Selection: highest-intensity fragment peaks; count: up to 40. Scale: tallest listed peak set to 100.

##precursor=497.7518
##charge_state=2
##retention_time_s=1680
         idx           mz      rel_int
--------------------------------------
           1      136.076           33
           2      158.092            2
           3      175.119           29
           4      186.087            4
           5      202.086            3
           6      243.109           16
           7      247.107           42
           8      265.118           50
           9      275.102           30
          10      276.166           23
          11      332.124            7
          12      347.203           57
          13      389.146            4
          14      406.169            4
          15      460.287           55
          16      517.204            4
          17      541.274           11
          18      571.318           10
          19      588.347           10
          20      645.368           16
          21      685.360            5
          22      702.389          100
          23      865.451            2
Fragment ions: {"y1": 175.12, "y2": 276.17, "y3": 347.20, "y4": 460.29, "y5": 588.35, "y6": 645.37, "y7": 702.39, "y8": 865.45, "y1-17": 158.09, "y5-17": 571.32, "y7-17": 685.36, "b2-18": 275.10, "b3-18": 332.12, "b4-18": 389.15, "b5-18": 517.20, "a2": 265.12, "int GQ": 186.09, "int GGQ": 243.11, "int YGGQ": 406.17, "Imm-Y": 136.08}
Peptide call: EYGGQLATR (confidence 0.99)
Modifications: none
Formula: C42H67N13O15
Mass error: +1.1 ppm
Explained intensity: 89%
Bond coverage: 8 of 8
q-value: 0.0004
Precursor neutral mass: 993.489 Da
Order not fixed by the main ion series: none

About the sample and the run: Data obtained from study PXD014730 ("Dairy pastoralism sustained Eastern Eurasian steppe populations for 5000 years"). Conditions of this sample: organism: Homo sapiens (ancient); material: dental calculus; extract: demineralized, SP3 protein extraction. Digestion: trypsin. What were the spectra measured on? Q Exactive.